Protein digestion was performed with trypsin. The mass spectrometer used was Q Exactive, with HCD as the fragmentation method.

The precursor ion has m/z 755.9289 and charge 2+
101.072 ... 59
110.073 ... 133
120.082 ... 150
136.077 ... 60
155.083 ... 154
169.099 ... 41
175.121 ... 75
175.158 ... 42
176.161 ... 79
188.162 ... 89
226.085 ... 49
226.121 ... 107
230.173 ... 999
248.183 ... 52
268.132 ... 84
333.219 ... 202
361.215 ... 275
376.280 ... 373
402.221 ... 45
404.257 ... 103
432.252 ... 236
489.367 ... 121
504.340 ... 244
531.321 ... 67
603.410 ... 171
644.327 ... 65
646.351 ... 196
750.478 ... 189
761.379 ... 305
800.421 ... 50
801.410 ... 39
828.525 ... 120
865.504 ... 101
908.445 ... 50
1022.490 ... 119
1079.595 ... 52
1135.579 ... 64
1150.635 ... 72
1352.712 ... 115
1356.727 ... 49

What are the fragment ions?
376.280 y1 | 489.367 y2 | 603.410 y3 | 750.478 y4 | 865.504 y5 | 1079.595 y7 | 1150.635 y8 | 361.215 b1 | 432.252 b2 | 531.321 b3 | 646.351 b4 | 761.379 b5 | 908.445 b6 | 1022.490 b7 | 1135.579 b8 | 333.219 a1 | 404.257 a2 | 120.082 imm(F) | 230.173 tag ion

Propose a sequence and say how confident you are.
[TMT6plex]-MAVDDFNLK[TMT6plex] (confident)

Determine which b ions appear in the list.
b1, b2, b3, b4, b5, b6, b7 and b8.

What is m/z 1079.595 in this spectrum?
The ion at m/z 1079.595 is y7, corresponding to the last 7 residues (VDDFNLK), charge 1+.